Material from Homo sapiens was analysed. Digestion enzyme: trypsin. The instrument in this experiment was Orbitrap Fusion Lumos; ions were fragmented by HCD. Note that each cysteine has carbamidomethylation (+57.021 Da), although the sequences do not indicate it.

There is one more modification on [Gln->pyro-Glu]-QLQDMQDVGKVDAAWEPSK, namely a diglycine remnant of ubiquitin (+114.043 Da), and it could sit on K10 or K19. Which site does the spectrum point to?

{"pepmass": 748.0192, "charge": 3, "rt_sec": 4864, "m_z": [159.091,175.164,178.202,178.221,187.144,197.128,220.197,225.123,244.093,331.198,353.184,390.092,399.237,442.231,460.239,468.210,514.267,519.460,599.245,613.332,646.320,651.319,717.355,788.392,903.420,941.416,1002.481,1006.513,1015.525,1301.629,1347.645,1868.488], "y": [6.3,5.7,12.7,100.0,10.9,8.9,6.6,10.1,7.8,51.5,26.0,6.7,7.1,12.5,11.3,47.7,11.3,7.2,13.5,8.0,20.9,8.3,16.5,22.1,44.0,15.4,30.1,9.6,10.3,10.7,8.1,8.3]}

K10, not K19, is consistent with y3 at 331.198, y8 at 903.420 and y9 at 1002.481. Answer: K10 ([Gln->pyro-Glu]-QLQDMQDVGK[GG]VDAAWEPSK).

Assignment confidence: almost certain
Annotated peaks: 331.198 -> y3 +PSK | 460.239 -> y4 +E | 646.320 -> y5 +W | 717.355 -> y6 +A | 788.392 -> y7 +A | 903.420 -> y8 +D | 1002.481 -> y9 +V | 1301.629 -> y11 +GK[GG] | 651.319 -> y11 2+ | 225.123 -> b2 +[Gln->pyro-Glu]-QL | 353.184 -> b3 +Q | 468.210 -> b4 +D | 599.245 -> b5 +M | 941.416 -> b8 +QDV | 442.231 -> y4-H2O | 197.128 -> a2 | 244.093 -> QD internal | 399.237 -> VGK[GG] internal | 159.091 -> Imm-W